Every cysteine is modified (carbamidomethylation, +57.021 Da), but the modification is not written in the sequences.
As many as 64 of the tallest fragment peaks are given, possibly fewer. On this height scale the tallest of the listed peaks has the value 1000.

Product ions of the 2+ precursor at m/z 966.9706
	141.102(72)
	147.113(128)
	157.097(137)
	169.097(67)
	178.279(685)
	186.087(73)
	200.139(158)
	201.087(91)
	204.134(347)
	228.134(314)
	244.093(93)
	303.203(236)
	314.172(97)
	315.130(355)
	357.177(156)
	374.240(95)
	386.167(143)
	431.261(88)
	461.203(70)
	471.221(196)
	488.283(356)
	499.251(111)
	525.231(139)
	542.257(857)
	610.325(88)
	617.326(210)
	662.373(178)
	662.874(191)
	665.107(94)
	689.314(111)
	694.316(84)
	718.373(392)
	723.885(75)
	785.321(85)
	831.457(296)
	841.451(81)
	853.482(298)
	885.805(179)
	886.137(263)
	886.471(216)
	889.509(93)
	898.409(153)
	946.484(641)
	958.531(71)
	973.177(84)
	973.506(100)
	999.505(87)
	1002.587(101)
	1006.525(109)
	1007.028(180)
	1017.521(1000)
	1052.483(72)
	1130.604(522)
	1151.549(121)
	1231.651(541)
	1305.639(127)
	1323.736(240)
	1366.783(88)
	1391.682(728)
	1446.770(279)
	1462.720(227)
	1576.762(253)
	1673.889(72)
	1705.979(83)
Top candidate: (carb)-LAENACTLADLTEGQVGK
Chance of being right: 80%
Other possibilities: another sequence or form 20%
Fragment assignments:
147.113  y1
157.097  b1
186.087  internal NA
200.139  a2
201.087  internal AE
204.134  y2
228.134  b2
244.093  internal EN
303.203  y3
315.130  internal AEN
357.177  b3
386.167  internal AENA
431.261  y4
471.221  b4
488.283  y5
525.231  b5-17
542.257  b5
617.326  y6
718.373  y7
785.321  b7-18
831.457  y8
898.409  b8-18
946.484  y9
999.505  y10-18
1017.521  y10
1130.604  y11
1231.651  y12
1391.682  y13
1462.720  y14
1576.762  y15

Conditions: Species listed for the study: Homo sapiens and Mus musculus. Sample details: genotype: JMJD5 wild type. The enzyme used for digestion was trypsin. Spectra were recorded on Orbitrap Fusion Lumos using HCD fragmentation.